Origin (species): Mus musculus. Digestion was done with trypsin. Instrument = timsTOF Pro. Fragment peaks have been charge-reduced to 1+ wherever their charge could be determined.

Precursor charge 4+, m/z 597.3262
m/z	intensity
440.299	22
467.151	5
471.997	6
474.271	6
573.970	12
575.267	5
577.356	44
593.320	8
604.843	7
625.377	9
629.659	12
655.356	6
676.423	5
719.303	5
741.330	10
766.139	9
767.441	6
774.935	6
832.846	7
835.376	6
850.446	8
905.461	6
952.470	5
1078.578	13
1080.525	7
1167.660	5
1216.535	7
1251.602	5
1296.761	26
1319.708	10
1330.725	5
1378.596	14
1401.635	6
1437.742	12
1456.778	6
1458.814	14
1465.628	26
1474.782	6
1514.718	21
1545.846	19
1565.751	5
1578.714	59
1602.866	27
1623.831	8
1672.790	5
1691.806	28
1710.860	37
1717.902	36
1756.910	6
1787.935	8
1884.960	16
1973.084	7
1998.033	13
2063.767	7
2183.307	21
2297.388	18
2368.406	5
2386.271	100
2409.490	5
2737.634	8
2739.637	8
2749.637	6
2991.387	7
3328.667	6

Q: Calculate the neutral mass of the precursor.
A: The neutral mass is 2385.276 Da, from (m/z − 1.00728) × 4.

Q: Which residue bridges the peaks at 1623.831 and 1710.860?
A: Gap: 87.029 | Match: serine (S) | Residue mass: 87.032

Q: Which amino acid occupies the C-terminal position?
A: Lysine, symbol K.

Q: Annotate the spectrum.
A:
- y6, 767.441
- y11, 1437.742
- y12 +W, 1623.831
- y13 +S, 1710.860
- y14++ +V, 905.461
- b4, 440.299
- b5 +H, 577.356
- b6 +V, 676.423
- b9 +SWE, 1078.578
- b11 +LQ, 1319.708
- b12 +H, 1456.778
- b14 +YH, 1756.910
- b15 +Q, 1884.960
- b16 +L, 1998.033
- parent, 2386.271

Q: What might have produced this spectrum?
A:
  RLVAHVSWELQHYHQLLEK (confidence 99%)

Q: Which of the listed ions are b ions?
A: b4, b5, b6, b9, b11, b12, b14, b15 and b16.